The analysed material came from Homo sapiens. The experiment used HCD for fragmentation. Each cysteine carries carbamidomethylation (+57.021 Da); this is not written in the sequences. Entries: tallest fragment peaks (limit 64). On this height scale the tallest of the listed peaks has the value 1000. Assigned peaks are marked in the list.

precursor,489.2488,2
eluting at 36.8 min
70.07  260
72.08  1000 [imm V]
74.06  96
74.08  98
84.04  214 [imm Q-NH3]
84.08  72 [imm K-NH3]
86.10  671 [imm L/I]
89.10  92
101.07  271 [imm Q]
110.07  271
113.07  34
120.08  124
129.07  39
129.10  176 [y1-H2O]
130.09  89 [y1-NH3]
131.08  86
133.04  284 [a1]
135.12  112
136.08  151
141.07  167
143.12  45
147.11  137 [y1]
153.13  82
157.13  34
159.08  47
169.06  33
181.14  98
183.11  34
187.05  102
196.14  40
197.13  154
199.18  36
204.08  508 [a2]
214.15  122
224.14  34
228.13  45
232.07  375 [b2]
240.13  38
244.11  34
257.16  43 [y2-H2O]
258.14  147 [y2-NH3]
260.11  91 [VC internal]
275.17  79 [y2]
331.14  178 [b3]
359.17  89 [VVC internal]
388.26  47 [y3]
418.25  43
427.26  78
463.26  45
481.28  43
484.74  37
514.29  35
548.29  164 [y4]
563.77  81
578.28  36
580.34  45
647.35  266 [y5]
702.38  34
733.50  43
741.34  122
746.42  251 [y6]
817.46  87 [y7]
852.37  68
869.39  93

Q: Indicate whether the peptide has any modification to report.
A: None.

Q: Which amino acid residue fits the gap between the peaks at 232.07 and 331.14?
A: The difference is 99.07, which corresponds to valine (V), residue mass 99.07.

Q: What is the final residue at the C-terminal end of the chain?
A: Lysine, K.

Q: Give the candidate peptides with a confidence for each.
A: CAVVCIQK (0.99)

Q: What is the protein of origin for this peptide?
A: ATP-binding cassette sub-family E member 1 (ABCE1, P61221), residues 227 to 234.

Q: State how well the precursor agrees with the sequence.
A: The theoretical m/z is 489.2490, which gives an error of -0.4 ppm.

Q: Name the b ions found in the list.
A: b2 and b3.